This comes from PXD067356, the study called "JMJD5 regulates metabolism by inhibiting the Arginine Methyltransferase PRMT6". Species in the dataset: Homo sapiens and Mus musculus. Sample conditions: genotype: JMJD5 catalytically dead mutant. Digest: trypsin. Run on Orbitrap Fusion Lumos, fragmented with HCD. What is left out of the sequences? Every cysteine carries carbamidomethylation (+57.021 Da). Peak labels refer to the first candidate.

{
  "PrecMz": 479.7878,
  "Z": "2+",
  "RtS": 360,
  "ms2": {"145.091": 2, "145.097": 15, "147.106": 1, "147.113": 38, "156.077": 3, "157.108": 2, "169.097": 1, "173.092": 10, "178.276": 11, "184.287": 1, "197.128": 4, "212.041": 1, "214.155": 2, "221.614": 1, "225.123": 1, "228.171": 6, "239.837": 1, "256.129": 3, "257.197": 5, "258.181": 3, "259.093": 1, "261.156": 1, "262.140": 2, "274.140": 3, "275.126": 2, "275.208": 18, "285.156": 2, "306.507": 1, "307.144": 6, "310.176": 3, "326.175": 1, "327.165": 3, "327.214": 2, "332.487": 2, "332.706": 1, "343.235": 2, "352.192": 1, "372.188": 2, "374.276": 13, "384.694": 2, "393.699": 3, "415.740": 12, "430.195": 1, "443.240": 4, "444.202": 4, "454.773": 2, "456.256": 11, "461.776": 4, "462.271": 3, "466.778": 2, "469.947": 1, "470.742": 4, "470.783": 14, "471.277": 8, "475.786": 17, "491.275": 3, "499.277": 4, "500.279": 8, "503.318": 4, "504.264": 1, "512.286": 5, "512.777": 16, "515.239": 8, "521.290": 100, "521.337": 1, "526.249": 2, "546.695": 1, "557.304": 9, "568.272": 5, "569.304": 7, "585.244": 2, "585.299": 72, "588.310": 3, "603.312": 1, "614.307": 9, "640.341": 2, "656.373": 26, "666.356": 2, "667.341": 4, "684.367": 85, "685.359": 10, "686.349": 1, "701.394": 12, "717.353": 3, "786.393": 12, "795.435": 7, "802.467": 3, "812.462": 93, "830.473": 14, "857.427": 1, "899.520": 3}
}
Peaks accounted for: {"y1": 147.113, "y2": 275.208, "y3": 374.276, "y4": 503.318, "y7": 802.467, "b3": 327.214, "b4": 456.256, "b5": 585.299, "b6": 684.367, "b7": 812.462, "y2-H2O": 257.197, "y2-NH3": 258.181, "b5-NH3": 568.272, "b6-H2O": 666.356, "b6-NH3": 667.341, "b7-NH3": 795.435, "a5": 557.304, "a6": 656.373, "parent-H2O++": 470.783, "parent-NH3++": 471.277, "internal VK": 228.171, "internal EE": 259.093}
Interpretation: RAVEEVKK
Estimated confidence: confident, 99%
Chemical formula: C41H75N13O13
Precursor mass error: +0.3 ppm
Explained intensity: 53%
Bond coverage: 6 of 7
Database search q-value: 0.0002
Precursor neutral mass: 957.561 Da
Another precursor seems to contribute: TATAVAHCK (2+, m/z 479.74): b2 173.092, b3 274.140, y2 307.144, y3 444.202, y4 515.239, y5 614.307, y7 786.393, y8 857.427